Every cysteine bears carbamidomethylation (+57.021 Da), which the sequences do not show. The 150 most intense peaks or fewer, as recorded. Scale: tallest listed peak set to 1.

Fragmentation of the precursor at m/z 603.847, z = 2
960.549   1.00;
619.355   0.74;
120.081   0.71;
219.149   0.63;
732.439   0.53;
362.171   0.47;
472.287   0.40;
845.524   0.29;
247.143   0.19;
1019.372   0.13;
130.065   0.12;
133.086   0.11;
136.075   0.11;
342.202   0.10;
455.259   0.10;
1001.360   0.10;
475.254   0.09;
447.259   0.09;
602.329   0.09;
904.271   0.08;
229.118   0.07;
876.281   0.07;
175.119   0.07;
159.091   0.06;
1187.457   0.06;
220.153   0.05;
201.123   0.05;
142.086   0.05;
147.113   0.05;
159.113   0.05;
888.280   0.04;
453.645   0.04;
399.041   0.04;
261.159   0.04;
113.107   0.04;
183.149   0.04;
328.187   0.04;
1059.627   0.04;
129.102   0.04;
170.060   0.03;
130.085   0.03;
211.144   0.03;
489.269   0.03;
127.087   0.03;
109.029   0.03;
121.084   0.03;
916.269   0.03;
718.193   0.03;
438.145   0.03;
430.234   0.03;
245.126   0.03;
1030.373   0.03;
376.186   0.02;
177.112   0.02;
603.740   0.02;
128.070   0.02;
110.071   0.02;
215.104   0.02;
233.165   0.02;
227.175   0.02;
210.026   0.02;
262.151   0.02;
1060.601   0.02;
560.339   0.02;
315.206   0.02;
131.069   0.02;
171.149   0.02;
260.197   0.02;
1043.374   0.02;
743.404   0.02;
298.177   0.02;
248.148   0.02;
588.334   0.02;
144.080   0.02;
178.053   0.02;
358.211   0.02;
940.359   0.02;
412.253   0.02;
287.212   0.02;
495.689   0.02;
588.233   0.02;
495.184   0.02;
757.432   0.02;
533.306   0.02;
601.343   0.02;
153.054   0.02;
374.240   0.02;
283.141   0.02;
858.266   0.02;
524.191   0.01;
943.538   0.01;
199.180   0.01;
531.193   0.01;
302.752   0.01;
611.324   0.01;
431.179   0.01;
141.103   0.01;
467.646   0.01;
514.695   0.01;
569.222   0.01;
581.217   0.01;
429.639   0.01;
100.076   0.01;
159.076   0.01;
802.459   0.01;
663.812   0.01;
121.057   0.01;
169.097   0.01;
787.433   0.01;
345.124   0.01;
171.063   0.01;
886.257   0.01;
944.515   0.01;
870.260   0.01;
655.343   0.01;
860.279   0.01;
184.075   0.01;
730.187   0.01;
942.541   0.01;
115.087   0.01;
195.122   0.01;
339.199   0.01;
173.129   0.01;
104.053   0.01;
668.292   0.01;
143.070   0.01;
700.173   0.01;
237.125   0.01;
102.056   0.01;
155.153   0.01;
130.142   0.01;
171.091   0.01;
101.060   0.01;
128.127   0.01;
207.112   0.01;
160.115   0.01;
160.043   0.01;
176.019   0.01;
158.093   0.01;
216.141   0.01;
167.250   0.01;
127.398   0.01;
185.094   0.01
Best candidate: FVDLLFPLSR (0.99)
Modifications: none; Monoisotopic mass: 1205.6808 Da; Intensity explained: 71%; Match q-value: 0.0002; Observed mass: 1205.679 Da; Order not fixed by the main ion series: P7-L8
Matched peaks: 120.08 imm. F; 121.08 imm. F M+1; 158.09 y1-17; 173.13 int(LS-28); 175.12 y1; 183.15 int(PL-28); 199.18 int(LL-28); 201.12 int(LS); 211.14 int(PL); 215.10 int(VD); 219.15 a2; 220.15 a2 M+1; 227.18 int(LL); 229.12 int(DL); 233.17 int(LF-28); 245.13 y2-17; 247.14 b2; 248.15 b2 M+1; 261.16 int(LF); 262.15 y2; 298.18 int(PLS); 328.19 int(VDL); 342.20 int(DLL); 358.21 y3-17; 362.17 b3; 374.24 int(LLF); 447.26 a4; 455.26 y4-17; 472.29 y4; 475.25 b4; 489.27 int(DLLF); 560.34 a5; 588.33 b5; 601.34 y5-18; 619.36 y5; 732.44 y6; 845.52 y7; 942.54 y8-18; 960.55 y8; 1059.63 y9

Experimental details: Digestion was done with trypsin. Fragment m/z values are singly charged equivalents where a charge could be assigned, and as recorded otherwise.